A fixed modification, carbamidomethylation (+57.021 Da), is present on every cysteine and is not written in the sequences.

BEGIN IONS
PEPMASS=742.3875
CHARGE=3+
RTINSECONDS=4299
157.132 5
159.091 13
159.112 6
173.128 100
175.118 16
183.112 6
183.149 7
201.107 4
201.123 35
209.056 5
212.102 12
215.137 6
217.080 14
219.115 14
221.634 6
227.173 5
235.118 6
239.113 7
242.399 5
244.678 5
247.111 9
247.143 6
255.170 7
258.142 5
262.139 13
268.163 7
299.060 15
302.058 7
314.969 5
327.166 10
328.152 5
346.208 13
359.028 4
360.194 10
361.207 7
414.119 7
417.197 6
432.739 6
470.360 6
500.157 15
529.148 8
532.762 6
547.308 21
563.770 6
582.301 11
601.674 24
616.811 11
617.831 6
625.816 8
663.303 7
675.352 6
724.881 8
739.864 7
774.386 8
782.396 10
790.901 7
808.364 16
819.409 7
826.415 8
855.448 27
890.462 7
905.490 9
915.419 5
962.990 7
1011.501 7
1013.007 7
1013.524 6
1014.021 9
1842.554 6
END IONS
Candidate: SLTDVPGRWESLTHVSVVDK [90%]
Theoretical neutral mass: 2224.1488 Da; Precursor mass error: -3.6 ppm; Intensity explained: 33%; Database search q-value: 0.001; Neutral mass: 2224.141 Da; Stretches of unproven order: S1-L2, T3-D4, P6-V15, S16-V17, D19-K20
Fragment ions: 262.14 (y2); 361.21 (y3); 547.31 (y5); 855.45 (y15++); 201.12 (b2); 417.20 (b4); 221.63 (y4-H2O++); 183.11 (b2-H2O); 173.13 (a2); 159.09 (imm(W))

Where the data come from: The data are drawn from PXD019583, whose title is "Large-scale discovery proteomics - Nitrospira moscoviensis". Taxon: Nitrospira moscoviensis. The proteins underwent trypsin digestion. Source instrument: Q Exactive.